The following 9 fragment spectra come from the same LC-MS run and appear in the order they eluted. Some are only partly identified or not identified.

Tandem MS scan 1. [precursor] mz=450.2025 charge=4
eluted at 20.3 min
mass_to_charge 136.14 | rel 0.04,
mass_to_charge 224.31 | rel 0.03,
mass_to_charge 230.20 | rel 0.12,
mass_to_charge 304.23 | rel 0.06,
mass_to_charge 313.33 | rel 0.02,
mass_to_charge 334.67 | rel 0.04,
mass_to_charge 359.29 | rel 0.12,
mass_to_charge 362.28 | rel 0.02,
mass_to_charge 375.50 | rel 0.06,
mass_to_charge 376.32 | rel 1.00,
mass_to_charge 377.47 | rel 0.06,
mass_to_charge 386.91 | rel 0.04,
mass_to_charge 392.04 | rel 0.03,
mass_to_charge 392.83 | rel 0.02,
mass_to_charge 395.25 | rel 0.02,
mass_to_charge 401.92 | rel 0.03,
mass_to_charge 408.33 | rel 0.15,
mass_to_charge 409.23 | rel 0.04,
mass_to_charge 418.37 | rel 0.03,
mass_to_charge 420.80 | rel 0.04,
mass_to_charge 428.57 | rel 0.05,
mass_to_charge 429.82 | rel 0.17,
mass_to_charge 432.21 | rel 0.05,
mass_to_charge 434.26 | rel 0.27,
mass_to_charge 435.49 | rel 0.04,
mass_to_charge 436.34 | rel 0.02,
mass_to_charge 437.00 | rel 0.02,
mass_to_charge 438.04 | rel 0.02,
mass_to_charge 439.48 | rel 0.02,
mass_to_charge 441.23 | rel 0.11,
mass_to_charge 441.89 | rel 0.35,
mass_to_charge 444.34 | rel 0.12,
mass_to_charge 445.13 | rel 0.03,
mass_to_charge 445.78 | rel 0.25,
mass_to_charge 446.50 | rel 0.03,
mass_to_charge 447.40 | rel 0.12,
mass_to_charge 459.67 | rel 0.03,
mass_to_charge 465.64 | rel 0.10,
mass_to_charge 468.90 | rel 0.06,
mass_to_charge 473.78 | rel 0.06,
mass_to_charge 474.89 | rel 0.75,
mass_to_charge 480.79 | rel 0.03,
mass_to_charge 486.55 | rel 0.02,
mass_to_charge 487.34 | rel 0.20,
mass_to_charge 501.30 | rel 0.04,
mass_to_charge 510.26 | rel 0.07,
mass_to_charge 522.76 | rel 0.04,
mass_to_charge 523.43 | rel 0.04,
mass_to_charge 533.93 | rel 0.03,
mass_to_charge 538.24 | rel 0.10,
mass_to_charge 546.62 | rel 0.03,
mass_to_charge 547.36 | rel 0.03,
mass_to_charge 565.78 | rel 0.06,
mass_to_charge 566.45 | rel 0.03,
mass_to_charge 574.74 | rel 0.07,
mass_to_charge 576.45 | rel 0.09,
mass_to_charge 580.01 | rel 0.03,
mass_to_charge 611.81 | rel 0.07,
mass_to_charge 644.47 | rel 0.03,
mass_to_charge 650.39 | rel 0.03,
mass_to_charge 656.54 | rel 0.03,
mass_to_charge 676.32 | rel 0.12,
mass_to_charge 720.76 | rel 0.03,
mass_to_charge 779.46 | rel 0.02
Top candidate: (+229.16)-EQYEEEM(+15.99)EAK(+229.16) and a calcium ion in place of two protons (+37.947 Da), position not fixed by the fragments (90%)
Assignments: y(1) 376.32 | y(2) 447.40 | y(3) 576.45 | y(6)^2+ 510.26 | b(1) 359.29 | b(2) 487.34 | b(3) 650.39 | b(4) 779.46 | b(6)^2+ 538.24 | b(8)^2+ 676.32 | imm. Y 136.14 | y(1) 13C 377.47

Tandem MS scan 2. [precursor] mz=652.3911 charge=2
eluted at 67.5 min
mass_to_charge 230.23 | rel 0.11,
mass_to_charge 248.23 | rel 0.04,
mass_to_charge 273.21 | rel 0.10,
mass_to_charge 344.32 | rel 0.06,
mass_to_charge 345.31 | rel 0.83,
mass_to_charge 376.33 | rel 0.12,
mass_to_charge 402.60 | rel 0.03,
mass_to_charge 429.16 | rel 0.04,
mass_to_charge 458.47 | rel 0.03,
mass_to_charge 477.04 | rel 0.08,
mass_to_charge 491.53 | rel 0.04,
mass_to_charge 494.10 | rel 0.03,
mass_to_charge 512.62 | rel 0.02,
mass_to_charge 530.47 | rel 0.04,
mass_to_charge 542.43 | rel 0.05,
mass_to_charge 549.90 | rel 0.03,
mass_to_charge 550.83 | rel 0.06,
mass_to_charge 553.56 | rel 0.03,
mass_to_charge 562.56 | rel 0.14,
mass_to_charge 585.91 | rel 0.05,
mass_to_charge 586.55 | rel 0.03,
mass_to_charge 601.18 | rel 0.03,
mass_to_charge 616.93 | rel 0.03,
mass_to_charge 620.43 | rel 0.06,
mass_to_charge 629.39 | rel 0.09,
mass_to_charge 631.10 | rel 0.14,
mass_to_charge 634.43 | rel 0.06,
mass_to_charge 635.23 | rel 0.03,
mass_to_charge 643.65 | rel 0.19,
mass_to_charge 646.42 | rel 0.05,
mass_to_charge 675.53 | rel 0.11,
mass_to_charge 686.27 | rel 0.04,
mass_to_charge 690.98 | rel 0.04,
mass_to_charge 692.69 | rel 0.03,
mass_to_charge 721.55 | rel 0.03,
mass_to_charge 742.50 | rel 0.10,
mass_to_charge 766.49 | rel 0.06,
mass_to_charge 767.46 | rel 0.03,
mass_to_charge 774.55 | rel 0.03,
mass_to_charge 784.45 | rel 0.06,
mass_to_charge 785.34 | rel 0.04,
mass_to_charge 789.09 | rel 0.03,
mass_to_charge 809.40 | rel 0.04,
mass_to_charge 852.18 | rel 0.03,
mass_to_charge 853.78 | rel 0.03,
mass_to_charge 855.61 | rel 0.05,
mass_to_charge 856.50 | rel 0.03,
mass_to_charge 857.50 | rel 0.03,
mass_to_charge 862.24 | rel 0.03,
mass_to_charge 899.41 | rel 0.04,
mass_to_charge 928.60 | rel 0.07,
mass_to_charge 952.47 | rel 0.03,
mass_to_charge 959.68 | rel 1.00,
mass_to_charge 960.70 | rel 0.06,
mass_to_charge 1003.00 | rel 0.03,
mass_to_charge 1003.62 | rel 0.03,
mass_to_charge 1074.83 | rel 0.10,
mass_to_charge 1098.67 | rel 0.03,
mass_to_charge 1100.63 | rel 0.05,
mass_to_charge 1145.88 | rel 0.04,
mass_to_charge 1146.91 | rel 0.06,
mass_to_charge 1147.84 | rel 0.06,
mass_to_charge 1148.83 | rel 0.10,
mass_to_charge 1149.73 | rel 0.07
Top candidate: (+229.16)-N(+0.98)GQVIWK(+229.16) (95%)
Assignments: y(1) 376.33 | y(2) 562.56 | y(3) 675.53 | y(4) 774.55 | y(6) 959.68 | b(1) 345.31 | b(3) 530.47 | b(4) 629.39 | b(5) 742.50 | b(6) 928.60 | parent-H2O^2+ 643.65 | y(6) 13C 960.70

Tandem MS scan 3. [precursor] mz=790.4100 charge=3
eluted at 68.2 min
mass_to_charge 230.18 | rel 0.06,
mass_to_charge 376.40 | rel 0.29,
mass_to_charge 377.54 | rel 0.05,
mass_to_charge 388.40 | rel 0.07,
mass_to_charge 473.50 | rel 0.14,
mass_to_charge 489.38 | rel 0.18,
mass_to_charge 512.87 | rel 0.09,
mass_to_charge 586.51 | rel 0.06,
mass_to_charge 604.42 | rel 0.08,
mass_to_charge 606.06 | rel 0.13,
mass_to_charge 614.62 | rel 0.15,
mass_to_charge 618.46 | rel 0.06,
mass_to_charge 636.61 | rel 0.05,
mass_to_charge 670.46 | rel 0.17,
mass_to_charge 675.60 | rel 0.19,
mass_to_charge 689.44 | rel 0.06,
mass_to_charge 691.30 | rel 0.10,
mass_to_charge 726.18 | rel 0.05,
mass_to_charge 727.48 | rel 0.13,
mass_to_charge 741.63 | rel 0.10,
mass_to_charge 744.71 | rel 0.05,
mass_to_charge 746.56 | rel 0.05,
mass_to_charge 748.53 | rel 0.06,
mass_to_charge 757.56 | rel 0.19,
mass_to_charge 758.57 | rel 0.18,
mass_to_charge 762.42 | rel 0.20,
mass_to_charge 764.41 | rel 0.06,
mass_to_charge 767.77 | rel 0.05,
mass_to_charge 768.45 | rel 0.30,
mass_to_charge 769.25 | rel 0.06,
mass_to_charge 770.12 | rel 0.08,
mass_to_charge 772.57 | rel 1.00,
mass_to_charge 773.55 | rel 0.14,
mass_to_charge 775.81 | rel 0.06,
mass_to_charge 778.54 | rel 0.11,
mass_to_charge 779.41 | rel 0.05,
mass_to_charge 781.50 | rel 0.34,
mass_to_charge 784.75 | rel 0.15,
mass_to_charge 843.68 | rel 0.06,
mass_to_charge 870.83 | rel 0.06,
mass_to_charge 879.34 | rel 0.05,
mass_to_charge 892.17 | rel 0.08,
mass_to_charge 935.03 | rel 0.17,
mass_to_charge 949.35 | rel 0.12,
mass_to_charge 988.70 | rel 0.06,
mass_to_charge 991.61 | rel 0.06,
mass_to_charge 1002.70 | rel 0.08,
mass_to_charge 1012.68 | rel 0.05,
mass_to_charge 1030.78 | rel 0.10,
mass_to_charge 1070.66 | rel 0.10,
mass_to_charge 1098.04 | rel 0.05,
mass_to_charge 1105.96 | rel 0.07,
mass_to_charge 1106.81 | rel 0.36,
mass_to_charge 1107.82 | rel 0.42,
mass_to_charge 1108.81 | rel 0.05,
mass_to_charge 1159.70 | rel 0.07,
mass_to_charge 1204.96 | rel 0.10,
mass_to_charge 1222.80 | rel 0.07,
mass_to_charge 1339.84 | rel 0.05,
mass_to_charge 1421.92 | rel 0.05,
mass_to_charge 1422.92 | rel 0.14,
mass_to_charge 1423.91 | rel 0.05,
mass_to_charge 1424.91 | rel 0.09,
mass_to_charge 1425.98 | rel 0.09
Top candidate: (+229.16)-GTILISSEEGETEANNPK(+229.16), carrying a sodium ion in place of a proton (+21.982 Da) at an undetermined site (90%)
Assignments: y(1) 376.40 | y(2) 473.50 | y(5) 772.57 | y(7)^2+ 512.87 | y(9)^2+ 606.06 | y(10) 1339.84 | y(10)^2+ 670.46 | y(12)^2+ 778.54 | y(15)^2+ 935.03 | y(16)^2+ 991.61 | b(2) 388.40 | b(4) 614.62 | b(5) 727.48 | b(8) 1030.78 | b(9) 1159.70 | b(15)^2+ 892.17 | b(16)^2+ 949.35 | b(8)-H2O 1012.68 | b(17)-H2O^2+ 988.70 | a(4) 586.51 | a(8) 1002.70 | parent-H2O^3+ 784.75 | y(1) 13C 377.54 | y(5) 13C 773.55

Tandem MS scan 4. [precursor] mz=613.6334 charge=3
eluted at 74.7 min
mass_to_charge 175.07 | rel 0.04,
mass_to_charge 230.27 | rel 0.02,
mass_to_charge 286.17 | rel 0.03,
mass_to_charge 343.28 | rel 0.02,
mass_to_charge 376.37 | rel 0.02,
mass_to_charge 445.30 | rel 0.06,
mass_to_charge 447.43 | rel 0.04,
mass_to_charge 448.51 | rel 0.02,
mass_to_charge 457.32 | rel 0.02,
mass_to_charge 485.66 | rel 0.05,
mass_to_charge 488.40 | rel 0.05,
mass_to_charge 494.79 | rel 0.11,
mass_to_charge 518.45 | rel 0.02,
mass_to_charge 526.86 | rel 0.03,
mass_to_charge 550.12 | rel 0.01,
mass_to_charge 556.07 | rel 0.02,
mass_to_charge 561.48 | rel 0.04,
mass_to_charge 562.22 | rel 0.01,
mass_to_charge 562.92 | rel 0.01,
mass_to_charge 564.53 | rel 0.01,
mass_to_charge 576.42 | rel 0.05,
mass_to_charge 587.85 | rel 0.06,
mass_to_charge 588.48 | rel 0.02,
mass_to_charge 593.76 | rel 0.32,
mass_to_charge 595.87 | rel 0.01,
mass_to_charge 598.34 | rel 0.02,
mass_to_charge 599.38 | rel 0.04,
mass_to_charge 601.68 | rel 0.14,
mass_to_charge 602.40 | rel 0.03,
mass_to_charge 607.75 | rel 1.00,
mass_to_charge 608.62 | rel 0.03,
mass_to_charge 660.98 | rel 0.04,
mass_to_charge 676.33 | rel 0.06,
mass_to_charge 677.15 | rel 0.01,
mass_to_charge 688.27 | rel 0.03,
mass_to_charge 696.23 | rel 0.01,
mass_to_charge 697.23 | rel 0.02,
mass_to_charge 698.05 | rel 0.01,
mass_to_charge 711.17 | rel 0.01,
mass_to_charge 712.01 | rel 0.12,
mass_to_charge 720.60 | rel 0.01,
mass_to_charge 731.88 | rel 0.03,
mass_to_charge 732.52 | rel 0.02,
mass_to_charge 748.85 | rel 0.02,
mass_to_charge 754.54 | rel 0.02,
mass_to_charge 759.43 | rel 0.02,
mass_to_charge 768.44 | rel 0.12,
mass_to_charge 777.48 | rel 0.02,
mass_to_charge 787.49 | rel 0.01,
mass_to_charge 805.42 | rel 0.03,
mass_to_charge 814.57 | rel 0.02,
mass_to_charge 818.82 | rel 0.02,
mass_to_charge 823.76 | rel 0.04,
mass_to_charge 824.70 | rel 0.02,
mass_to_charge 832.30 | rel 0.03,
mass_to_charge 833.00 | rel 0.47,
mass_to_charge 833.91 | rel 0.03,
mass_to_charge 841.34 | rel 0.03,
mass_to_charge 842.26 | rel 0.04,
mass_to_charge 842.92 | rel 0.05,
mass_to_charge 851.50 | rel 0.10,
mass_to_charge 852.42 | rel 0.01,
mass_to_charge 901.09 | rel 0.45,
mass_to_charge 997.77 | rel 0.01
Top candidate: (+229.16)-IGGHGAEYVAEALER + a calcium ion in place of two protons (+37.947 Da) (site open) (90%)
Assignments: y(1) 175.07 | y(4) 488.40 | y(6) 688.27 | b(7)^2+ 445.30 | b(8)^2+ 526.86 | b(11)^2+ 676.33 | b(12)^2+ 712.01 | b(13)^2+ 768.44 | b(14)^2+ 833.00 | y(2)-H2O 286.17 | y(5)-H2O 599.38 | parent-H2O^3+ 607.75

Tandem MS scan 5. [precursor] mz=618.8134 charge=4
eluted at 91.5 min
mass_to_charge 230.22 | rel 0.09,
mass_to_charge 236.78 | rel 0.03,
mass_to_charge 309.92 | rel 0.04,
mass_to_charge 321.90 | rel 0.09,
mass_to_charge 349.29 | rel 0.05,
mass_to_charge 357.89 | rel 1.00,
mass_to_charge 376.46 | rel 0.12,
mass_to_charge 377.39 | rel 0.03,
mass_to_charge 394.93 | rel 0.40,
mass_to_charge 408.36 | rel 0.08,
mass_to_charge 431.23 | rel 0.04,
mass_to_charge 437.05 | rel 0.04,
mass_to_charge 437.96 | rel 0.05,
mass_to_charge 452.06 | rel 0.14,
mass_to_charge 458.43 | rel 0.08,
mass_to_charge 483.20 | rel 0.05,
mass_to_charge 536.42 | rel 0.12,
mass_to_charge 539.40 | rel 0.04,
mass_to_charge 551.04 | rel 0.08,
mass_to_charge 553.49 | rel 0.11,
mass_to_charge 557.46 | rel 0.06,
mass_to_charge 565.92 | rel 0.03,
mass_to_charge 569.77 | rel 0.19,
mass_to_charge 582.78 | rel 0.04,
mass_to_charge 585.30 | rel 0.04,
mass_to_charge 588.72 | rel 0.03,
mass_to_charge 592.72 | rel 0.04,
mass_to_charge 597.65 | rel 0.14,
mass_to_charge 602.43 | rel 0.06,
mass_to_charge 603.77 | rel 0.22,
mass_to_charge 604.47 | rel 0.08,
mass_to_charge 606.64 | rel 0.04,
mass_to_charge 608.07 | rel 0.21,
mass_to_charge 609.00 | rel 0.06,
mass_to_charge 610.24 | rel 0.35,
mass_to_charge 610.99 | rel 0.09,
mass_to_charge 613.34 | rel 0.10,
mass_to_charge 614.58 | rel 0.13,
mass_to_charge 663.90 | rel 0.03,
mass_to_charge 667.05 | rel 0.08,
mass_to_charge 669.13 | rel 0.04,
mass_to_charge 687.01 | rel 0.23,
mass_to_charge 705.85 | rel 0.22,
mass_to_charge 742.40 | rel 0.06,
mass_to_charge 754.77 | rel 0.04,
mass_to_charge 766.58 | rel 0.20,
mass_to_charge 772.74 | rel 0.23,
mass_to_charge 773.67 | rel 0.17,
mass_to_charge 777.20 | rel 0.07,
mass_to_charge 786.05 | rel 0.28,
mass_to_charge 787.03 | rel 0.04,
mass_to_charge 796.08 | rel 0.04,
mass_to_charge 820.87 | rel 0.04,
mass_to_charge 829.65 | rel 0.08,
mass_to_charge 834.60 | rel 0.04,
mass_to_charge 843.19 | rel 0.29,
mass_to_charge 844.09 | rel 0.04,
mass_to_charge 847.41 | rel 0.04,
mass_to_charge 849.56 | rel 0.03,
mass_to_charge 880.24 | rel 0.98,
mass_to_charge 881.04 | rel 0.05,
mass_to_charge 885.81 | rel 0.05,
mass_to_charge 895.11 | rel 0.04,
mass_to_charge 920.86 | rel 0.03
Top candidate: unknown

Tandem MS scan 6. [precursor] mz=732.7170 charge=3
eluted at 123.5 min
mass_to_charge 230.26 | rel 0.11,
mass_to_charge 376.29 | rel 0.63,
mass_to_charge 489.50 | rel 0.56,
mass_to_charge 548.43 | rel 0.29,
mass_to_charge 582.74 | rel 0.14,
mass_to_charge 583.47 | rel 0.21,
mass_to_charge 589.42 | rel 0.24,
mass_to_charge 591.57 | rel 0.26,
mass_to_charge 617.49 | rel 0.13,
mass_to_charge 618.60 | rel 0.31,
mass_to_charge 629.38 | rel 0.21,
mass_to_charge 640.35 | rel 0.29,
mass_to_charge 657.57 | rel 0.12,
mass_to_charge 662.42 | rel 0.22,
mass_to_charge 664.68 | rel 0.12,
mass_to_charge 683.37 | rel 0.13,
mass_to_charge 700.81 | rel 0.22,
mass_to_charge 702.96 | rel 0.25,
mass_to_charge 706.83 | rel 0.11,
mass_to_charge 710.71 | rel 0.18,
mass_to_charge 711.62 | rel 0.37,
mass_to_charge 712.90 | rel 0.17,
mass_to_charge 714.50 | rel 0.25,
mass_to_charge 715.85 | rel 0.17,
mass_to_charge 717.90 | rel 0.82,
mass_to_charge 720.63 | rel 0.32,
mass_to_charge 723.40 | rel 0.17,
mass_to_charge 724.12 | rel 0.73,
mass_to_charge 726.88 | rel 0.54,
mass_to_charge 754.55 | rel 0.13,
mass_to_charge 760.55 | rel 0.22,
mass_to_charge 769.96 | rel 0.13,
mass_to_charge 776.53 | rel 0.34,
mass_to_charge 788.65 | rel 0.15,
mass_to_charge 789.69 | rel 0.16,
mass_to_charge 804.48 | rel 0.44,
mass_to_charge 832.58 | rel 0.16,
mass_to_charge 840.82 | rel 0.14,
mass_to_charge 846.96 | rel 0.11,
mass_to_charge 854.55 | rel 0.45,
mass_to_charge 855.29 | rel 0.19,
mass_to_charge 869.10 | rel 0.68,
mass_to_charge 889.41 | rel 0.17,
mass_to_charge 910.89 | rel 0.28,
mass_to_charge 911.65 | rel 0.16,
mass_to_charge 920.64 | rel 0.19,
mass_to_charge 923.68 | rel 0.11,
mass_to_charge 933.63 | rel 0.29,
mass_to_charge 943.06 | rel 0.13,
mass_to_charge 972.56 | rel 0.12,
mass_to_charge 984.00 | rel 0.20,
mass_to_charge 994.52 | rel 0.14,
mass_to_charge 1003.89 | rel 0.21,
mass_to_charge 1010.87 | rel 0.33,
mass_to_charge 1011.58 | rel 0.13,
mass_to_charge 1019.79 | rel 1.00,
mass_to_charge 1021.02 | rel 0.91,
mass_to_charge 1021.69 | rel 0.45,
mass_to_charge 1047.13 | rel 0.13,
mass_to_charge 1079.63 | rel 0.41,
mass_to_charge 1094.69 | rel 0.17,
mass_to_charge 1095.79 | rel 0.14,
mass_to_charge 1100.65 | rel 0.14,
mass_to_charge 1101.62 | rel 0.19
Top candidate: none found

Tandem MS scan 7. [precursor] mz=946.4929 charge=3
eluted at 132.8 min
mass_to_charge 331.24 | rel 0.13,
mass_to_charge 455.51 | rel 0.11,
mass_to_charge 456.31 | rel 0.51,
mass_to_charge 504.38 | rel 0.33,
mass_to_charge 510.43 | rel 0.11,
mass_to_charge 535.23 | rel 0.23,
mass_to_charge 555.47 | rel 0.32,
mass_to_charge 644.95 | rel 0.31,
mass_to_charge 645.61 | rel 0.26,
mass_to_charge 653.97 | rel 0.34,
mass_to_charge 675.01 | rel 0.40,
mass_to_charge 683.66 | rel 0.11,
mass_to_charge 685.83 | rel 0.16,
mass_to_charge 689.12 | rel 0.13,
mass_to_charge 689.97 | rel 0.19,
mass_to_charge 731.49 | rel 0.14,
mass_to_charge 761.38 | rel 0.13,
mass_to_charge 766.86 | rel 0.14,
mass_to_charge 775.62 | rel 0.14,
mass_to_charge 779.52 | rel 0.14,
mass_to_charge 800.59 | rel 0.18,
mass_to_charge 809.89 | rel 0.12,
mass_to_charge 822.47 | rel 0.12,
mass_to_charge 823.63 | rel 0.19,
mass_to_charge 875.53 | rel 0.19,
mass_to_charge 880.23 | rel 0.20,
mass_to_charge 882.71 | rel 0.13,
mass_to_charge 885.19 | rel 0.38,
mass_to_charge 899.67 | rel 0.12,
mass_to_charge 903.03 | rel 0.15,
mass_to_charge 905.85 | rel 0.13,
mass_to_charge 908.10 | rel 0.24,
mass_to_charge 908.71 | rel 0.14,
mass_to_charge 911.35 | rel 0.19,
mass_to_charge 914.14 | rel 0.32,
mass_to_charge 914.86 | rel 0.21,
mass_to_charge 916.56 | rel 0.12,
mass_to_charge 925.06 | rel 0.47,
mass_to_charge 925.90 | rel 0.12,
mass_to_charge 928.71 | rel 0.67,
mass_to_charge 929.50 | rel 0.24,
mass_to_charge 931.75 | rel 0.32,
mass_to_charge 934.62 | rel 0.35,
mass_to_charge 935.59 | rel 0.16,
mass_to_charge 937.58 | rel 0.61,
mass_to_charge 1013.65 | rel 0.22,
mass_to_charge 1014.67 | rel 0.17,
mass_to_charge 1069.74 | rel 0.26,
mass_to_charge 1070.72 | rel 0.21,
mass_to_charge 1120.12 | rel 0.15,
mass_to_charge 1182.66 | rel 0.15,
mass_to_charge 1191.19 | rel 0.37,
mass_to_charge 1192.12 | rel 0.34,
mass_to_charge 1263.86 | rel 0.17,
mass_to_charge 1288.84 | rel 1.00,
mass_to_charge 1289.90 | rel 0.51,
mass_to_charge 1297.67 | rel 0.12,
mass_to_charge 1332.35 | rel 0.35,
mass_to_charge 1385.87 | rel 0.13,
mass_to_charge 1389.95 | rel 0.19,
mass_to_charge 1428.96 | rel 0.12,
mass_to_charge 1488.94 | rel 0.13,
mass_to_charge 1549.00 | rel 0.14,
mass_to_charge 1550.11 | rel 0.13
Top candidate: (+229.16)-VPEPFTLYEAATPPSLDHSVPPSR selected as M+1 (75%) or none of these (25%)
Assignments: y(4) 456.31 | y(7) 779.52 | y(9)^2+ 504.38 | y(12) 1288.84 | y(12)^2+ 644.95 | y(13) 1389.95 | y(15)^2+ 766.86 | b(7) 1013.65 | b(10)^2+ 689.12 | b(12) 1549.00 | b(13)^2+ 823.63 | b(20)^2+ 1191.19 | y(5) or b(3) 555.47 | b(7) 13C 1014.67 | y(12) 13C 1289.90 | b(12) 13C 1550.11

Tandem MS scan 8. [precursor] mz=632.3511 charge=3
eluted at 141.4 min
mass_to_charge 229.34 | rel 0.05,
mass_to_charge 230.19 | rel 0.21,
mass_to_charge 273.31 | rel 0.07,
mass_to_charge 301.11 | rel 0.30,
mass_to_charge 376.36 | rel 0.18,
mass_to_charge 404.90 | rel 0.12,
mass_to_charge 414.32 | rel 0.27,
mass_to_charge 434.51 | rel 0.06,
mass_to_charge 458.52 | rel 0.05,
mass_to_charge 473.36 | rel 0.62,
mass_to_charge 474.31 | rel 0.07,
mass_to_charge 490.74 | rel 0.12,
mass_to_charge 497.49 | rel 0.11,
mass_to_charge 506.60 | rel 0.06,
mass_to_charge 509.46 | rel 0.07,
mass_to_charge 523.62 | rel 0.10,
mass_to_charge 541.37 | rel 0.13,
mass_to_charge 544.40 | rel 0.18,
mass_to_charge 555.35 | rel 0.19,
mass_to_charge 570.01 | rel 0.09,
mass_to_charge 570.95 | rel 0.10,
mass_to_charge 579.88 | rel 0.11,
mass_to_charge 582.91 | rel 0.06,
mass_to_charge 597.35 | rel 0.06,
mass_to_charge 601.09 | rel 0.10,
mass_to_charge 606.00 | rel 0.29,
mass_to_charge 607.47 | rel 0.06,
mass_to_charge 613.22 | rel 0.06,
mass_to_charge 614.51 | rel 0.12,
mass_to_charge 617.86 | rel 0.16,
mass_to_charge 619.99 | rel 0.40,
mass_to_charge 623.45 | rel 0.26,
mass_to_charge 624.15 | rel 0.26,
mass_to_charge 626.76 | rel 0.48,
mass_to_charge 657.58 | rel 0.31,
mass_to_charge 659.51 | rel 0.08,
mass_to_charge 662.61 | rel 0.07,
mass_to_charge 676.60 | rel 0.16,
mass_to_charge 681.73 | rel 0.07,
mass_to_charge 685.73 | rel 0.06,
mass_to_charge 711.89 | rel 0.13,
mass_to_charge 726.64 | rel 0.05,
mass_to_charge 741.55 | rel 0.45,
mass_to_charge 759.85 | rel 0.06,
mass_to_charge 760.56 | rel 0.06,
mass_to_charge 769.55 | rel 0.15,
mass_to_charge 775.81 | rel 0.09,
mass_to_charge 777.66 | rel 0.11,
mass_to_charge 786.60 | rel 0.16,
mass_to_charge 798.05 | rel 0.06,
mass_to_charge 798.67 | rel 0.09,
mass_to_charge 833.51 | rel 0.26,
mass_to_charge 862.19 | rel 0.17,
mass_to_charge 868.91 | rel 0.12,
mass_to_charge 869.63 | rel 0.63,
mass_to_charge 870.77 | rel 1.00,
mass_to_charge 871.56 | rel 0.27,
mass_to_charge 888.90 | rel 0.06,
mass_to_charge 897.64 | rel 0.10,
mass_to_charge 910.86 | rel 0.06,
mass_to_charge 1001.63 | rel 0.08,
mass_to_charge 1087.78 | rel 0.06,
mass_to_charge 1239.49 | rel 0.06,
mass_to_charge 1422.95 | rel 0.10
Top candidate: (+229.16)-ALPFWNEEIAPK(+229.16) plus a sodium ion in place of a proton (+21.982 Da), site not determined (90%)
Assignments: y(1) 376.36 | y(2) 473.36 | y(3) 544.40 | y(4) 657.58 | y(5)^2+ 404.90 | y(10)^2+ 741.55 | y(11)^2+ 798.05 | b(1) 301.11 | b(2) 414.32 | b(7) 1087.78 | b(8)^2+ 619.99 | b(9)^2+ 676.60 | b(10)^2+ 711.89 | b(11)^2+ 760.56 | parent-H2O^3+ 626.76 | y(2) 13C 474.31

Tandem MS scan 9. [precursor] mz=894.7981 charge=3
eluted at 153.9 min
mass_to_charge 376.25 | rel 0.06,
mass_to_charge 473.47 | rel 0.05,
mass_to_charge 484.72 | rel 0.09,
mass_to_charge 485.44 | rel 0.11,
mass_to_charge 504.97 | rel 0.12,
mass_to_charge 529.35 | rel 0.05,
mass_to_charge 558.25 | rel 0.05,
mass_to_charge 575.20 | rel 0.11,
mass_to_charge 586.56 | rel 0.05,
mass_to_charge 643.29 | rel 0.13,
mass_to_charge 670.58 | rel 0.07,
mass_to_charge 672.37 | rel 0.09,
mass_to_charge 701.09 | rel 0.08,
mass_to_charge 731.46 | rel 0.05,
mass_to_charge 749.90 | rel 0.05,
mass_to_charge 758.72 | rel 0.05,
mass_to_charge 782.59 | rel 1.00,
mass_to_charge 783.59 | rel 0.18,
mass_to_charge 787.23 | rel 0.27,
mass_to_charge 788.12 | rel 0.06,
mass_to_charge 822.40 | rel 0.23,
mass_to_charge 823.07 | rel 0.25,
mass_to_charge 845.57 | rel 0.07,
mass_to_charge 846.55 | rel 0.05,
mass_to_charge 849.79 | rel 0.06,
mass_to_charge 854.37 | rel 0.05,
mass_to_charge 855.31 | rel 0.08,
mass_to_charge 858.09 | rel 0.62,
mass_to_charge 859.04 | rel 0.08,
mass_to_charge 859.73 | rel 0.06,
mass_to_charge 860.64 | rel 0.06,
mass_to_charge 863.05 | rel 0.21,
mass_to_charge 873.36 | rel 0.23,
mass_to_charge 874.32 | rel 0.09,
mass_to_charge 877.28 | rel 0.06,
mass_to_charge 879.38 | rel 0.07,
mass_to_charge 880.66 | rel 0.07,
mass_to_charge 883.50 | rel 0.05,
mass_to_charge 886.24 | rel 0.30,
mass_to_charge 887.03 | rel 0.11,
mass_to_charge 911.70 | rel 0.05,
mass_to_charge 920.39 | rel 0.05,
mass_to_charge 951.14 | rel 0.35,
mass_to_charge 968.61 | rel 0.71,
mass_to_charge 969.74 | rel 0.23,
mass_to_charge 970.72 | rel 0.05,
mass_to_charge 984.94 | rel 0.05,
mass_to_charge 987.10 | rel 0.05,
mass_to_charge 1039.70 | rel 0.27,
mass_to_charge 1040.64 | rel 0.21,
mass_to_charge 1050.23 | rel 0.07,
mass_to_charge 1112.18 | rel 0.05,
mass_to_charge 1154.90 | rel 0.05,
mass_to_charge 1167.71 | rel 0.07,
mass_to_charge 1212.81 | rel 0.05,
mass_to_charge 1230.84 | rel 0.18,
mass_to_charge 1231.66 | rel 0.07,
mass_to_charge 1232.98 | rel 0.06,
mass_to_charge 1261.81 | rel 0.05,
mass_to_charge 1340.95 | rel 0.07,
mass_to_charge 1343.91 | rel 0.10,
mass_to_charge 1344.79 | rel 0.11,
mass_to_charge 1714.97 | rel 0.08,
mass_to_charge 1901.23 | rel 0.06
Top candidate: (+229.16)-QIEGHTIC(+47.98)ALGDGAAWPVQGLIR (35%) or none of these (65%)
Assignments: y(5) 586.56 | y(7) 782.59 | y(8) 968.61 | y(9) 1039.70 | y(11) 1167.71 | y(13)^2+ 670.58 | b(7)^2+ 504.97 | b(9) 1230.84 | b(10) 1343.91 | b(10)^2+ 672.37 | b(11)^2+ 701.09 | b(12)^2+ 758.72 | b(13)^2+ 787.23 | b(14)^2+ 822.40 | b(15) 1714.97 | b(15)^2+ 858.09 | b(16)^2+ 951.14 | y(7) 13C 783.59 | y(8) 13C 969.74 | y(9) 13C 1040.64 | b(9) 13C 1231.66

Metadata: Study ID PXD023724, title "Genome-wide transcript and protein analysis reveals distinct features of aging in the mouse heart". Material from Mus musculus was analysed. Sample details: strain: Diversity Outbred; material: heart; mixed in run: 10 mice of ages 6, 12 and 18 months, both sexes. The protein sample was treated with trypsin for digestion. Fragmentation: CID; instrument: Orbitrap Fusion. Fragment masses are of low resolution, good to about 0.5 m/z.